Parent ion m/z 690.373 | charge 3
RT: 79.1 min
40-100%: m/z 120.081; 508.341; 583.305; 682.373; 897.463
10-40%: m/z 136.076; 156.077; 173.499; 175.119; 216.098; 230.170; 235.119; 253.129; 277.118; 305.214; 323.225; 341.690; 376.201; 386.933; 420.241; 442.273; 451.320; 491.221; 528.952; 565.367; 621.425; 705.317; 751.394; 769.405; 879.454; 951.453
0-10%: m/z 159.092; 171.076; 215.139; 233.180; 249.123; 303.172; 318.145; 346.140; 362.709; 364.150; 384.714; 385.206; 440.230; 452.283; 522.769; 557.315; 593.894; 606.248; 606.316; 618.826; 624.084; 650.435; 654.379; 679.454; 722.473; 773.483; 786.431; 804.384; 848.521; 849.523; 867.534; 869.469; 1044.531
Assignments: 451.320 [y1+ +K(+304.21)]; 508.341 [y2+ +G]; 621.425 [y3+ +L]; 722.473 [y4+ +T]; 420.241 [b1+ +(+304.21)-D]; 583.305 [b2+ +Y]; 682.373 [b3+ +V]; 769.405 [b4+ +S]; 897.463 [b5+ +Q]; 1044.531 [b6+ +F]; 751.394 [b4-H2O+]; 879.454 [b5-H2O+]; 654.379 [a3+]; 869.469 [a5+]; 215.139 [TL internal]; 216.098 [SQ internal]; 249.123 [FE-CO internal]; 277.118 [FE internal]; 346.140 [FES-H2O internal]; 364.150 [FES internal]; 120.081 [F immonium]; 136.076 [Y immonium]; 305.214 [cleaved tag]
Top candidate: (+304.21)-DYVSQFESSTLGK(+304.21)
Certainty: 0.99
Matched intensity: 55% | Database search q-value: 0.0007 | Measured neutral mass: 2068.097 Da | Order not shown by the fragments: E7-S9

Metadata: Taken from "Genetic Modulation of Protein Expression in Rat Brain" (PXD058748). The material is from Rattus norvegicus. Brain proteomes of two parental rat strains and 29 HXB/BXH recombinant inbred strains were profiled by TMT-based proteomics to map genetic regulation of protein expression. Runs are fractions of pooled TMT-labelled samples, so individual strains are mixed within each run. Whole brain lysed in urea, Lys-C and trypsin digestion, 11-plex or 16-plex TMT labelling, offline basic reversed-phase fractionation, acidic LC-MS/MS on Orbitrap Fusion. Sample details: material: whole brain. Enzyme used for proteolysis: trypsin. Mass spectrometer Orbitrap Fusion, fragmentation HCD.